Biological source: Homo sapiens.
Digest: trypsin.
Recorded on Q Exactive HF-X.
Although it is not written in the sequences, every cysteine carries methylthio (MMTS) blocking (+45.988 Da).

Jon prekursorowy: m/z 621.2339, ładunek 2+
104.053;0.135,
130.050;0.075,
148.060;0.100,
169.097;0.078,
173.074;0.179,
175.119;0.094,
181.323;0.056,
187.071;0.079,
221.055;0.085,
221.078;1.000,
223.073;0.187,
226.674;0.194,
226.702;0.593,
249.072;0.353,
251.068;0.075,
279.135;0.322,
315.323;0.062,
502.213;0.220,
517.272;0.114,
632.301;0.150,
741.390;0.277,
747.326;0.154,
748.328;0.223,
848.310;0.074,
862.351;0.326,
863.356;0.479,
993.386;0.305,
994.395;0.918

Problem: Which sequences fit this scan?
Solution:
1. CVMDDDNEVR [99%]

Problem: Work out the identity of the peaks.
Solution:
- 104.053: imm. M
- 175.119: y1
- 221.078: a2
- 249.072: b2
- 517.272: y4
- 632.301: y5
- 747.326: y6
- 862.351: y7
- 993.386: y8